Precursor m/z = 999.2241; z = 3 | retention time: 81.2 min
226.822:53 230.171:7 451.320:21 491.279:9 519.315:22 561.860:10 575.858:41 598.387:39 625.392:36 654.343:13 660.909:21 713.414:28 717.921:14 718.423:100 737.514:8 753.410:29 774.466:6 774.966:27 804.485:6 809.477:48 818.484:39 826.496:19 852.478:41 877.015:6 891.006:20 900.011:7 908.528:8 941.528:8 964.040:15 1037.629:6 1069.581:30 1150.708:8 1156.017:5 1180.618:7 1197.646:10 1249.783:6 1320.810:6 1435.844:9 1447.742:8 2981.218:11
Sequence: [TMTpro]-K[TMTpro]GGGEIVADLSYQAGDIDFK[TMTpro] (99%)
Monoisotopic mass: 2994.6484 Da
Mass error: +0.7 ppm
Cleavages seen: 15 of 19
Measured neutral mass: 2994.650 Da
Order not fixed by the main ion series: G2-E5, A14-G15
Peak annotations:
226.822 53 none
230.171 7 none
451.320 21 y1
491.279 9 none
519.315 22 b5++
561.860 10 none
575.858 41 b6++
598.387 39 y2
625.392 36 b7++
654.343 13 none
660.909 21 b8++
713.414 28 y3
717.921 14 none
718.423 100 b9++
737.514 8 b1
753.410 29 none
774.466 6 none
774.966 27 b10++
804.485 6 none
809.477 48 y4-NH3
818.484 39 b11++
826.496 19 y4
852.478 41 none
877.015 6 none
891.006 20 b12-H2O++
900.011 7 b12++
908.528 8 none
941.528 8 y5
964.040 15 b13++
1037.629 6 b5
1069.581 30 y7
1150.708 8 b6
1156.017 5 none
1180.618 7 y8-NH3
1197.646 10 y8
1249.783 6 b7
1320.810 6 b8
1435.844 9 b9
1447.742 8 y10
2981.218 11 none

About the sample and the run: Sample: Bdellovibrio bacteriovorus HD100. Sample details: strain: HD100 and K-12 MG1655; material: cell pellet; genotype: wild type; medium: Ca/HEPES buffer. Enzyme used for proteolysis: trypsin. The peptides were measured on Orbitrap Fusion Lumos.